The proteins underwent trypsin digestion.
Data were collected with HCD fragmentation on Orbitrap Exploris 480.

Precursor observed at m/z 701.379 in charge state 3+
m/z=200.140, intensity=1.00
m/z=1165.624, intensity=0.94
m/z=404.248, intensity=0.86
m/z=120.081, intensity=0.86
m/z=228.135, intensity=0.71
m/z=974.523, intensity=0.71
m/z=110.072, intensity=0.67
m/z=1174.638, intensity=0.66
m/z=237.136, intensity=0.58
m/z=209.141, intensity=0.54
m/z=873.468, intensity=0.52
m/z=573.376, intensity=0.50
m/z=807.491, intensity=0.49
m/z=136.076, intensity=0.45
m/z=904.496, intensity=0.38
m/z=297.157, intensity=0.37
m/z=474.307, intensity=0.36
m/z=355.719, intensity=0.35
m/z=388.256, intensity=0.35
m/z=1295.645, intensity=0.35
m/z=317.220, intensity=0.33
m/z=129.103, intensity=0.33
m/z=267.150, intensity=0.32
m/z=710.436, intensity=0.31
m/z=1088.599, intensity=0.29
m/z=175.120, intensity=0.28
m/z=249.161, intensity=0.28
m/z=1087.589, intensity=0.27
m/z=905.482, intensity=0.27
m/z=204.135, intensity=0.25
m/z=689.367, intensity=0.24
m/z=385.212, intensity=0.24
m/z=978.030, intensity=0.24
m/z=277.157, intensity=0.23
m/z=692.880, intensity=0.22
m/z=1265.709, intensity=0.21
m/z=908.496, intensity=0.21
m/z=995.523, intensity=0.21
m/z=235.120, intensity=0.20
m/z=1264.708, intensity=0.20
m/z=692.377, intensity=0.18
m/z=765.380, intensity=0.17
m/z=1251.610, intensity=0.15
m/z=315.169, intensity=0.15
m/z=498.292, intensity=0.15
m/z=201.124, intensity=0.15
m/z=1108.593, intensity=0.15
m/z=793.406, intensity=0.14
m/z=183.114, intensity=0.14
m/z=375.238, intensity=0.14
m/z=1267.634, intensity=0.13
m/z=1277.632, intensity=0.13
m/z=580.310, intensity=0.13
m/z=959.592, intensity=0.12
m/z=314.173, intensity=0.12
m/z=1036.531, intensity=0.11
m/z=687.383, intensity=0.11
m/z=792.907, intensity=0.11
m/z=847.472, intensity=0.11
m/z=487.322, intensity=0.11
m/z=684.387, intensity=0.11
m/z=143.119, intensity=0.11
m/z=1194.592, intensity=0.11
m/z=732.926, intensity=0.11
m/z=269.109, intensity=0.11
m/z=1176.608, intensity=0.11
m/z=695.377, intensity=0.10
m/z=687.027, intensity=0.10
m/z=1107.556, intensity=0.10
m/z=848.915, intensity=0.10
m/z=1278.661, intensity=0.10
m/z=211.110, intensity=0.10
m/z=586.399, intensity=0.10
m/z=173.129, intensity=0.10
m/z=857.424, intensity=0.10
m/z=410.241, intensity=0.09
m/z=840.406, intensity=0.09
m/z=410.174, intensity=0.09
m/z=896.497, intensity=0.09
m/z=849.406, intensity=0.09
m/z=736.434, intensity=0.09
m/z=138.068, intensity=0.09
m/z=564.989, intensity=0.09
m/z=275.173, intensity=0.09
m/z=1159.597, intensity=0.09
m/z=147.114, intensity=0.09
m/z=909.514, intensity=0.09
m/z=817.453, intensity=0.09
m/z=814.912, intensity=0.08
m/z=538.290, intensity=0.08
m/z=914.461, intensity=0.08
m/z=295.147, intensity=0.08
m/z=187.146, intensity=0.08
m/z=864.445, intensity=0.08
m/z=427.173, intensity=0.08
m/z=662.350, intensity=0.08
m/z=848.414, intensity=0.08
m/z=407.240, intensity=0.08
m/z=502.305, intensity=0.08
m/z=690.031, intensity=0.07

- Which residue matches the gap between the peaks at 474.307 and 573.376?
  Taking the difference yields 99.069, in agreement with valine (V), residue mass 99.068.

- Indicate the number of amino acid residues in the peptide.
  The peptide has 18 residues.

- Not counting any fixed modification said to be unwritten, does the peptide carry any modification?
  Nope.

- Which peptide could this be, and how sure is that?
  FFDLDRLEASTPHVVTVR
ID confidence: 0.99
Competing matches: -

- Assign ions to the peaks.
  175.120 = y1 | 375.238 = y3 | 474.307 = y4 | 573.376 = y5 | 710.436 = y6 | 355.719 = y6^2 | 807.491 = y7 | 404.248 = y7^2 | 498.292 = y9^2 | 732.926 = y13^2 | 564.989 = y15^3 | 904.496 = y16^2 | 978.030 = y17^2 | 295.147 = b2 | 410.174 = b3 | 1036.531 = b8 | 1107.556 = b9 | 1194.592 = b10 | 1295.645 = b11 | 765.380 = b13^2 | 814.912 = b14^2 | 864.445 = b15^2 | 1277.632 = b11-18 | 267.150 = a2 | 1267.634 = a11 | 695.377 = parent-18^3 | 314.173 = LEA internal | 110.072 = immonium H | 120.081 = immonium F
Probably co-isolated: HVGLSGDVVYTVR (2+, m/z 701.38): 237.136 = b2 | 407.240 = b4 | 908.496 = y8 | 995.523 = y9 | 1165.624 = y11